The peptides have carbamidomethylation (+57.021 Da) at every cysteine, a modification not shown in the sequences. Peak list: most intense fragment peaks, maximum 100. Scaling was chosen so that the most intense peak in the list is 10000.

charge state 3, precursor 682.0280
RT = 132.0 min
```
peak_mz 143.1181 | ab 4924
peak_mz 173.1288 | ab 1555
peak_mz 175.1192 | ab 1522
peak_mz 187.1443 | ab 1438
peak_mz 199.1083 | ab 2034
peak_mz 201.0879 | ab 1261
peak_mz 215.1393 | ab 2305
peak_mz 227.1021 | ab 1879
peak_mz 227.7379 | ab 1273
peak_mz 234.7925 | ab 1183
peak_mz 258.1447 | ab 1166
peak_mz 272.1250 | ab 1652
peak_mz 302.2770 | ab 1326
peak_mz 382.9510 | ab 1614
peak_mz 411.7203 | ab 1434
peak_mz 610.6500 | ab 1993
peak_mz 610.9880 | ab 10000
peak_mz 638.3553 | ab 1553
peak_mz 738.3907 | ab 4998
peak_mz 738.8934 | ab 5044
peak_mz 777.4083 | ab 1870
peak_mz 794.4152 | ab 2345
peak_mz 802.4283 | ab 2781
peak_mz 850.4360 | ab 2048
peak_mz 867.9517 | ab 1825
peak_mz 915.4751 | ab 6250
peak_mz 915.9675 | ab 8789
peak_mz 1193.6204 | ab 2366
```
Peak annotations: 915.4751 (y16++), 738.8934 (y13++ isotope), 738.3907 (y13++), 802.4283 (y14++), 215.1393 (b2), 610.6500 (y16+++), 638.3553 (y11++), 175.1192 (y1), 187.1443 (a2)
Call: LTPEQAENIINAAHRPNR
Probability: 90%
Modified residues: none
Calculated mass: 2043.0610 Da
Mass error: +0.6 ppm
Backbone bonds with an ion: 5 of 17
Neutral mass: 2043.062 Da

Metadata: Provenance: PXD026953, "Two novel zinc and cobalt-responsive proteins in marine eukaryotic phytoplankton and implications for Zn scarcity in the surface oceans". The sample: organism: Thalassiosira pseudonana; strain: CCMP1335; material: whole cells; treatment: zinc added (no cobalt); time: log phase; medium: EDTA-buffered trace metal seawater medium. Digestion protease: trypsin. The instrument was Q Exactive.